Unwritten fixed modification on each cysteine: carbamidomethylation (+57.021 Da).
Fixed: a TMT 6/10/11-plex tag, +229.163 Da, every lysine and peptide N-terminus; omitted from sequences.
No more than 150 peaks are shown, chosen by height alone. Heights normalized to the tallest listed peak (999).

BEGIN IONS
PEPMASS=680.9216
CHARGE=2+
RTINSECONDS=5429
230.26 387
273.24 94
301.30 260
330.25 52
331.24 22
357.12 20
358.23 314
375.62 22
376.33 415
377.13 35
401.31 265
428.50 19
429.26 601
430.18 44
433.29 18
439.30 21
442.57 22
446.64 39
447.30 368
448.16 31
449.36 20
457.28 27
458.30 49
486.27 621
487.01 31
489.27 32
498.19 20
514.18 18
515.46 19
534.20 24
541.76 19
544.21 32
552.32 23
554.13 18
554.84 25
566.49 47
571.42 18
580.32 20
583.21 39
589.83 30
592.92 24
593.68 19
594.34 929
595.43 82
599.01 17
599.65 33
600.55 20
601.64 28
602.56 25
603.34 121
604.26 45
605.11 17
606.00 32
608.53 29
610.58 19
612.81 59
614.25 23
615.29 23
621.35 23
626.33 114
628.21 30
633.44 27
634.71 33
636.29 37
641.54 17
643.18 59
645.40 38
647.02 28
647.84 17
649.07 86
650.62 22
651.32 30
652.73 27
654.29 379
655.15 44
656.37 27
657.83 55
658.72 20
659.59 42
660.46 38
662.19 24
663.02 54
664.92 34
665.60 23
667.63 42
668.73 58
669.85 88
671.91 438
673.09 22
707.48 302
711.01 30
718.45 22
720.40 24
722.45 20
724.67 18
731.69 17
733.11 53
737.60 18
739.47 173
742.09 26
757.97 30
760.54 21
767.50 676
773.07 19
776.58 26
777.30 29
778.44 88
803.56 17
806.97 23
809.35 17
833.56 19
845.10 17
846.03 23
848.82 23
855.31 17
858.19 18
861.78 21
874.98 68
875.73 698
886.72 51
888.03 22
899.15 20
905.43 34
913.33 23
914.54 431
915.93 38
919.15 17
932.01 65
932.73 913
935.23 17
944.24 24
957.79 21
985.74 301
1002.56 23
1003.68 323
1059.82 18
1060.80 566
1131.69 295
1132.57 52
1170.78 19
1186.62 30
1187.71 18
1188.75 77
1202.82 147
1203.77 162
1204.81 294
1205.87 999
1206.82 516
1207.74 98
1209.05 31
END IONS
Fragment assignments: a1 (273.24), b1 (301.30), a2 (330.25), b2 (358.23), y1 (376.33), y1 isotope (377.13), a3 (401.31), b3 (429.26), b3 isotope (430.18), y2 (447.30), y2 isotope (448.16), a4 (458.30), b4 (486.27), y3 (594.34), y3 isotope (595.43), a6 (626.33), b6 (654.29), b6 isotope (655.15), parent-H2O(2+) (671.91), y4 (707.48), a7 (739.47), b7 (767.50), y5 (778.44), y6 (875.73), b8 (914.54), y7 (932.73), b9 (985.74), y8 (1003.68), y9 (1060.80)
Rank 1: AGAGPAIFAK (firm)
Mods: only the fixed ones
Molecular formula: C58[13C]8H107N13[15N]2O15
Share of listed intensity explained: 60%
Bond coverage: 9 of 9
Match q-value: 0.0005
Protein's organism: Paratrimastix pyriformis
Measured neutral mass: 1359.829 Da

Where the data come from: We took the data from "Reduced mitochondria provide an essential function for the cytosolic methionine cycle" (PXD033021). Taxon: Paratrimastix pyriformis. Recorded for this sample: material: cells; tmt channels: differential centrifugation subcellular fractions (LOPIT). Protein digestion was performed with trypsin. Tandem mass spectra were obtained on Orbitrap Fusion by means of CID fragmentation. Fragment m/z values are accurate only to about 0.5.